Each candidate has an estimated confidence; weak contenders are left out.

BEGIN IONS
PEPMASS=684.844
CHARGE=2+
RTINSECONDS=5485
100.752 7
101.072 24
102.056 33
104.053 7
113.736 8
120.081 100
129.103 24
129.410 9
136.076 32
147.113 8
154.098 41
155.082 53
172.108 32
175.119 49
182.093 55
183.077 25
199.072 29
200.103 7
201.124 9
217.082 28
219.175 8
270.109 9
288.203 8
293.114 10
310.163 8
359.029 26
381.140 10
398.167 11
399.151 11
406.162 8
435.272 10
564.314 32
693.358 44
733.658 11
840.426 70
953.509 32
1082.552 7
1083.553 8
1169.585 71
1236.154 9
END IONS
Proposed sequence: QASELFEEFLR
Confidence: 0.99
Molecular formula: C62H93N15O20
Calculated monoisotopic mass: 1367.6721 Da
Share of listed intensity explained: 71%
Bond coverage: 9 of 10
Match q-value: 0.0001
Neutral mass: 1367.673 Da
Order not fixed by the main ion series: Q1-A2
Peaks accounted for:
- 175.12: y1+
- 288.20: y2+
- 435.27: y3+
- 564.31: y4+
- 693.36: y5+
- 840.43: y6+
- 953.51: y7+
- 1082.55: y8+
- 1169.59: y9+
- 200.10: b2+
- 182.09: b2-H2O+
- 183.08: b2-NH3+
- 270.11: b3-NH3+
- 398.17: b4-H2O+
- 399.15: b4-NH3+
- 101.07: a1+
- 172.11: a2+
- 199.07: int SE-H2O
- 217.08: int SE
- 406.16: int FEE
- 102.06: immonium E
- 120.08: immonium F
- 1083.55: y8+ M+1

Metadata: The proteins underwent trypsin digestion. Acquisition instrument: Q Exactive.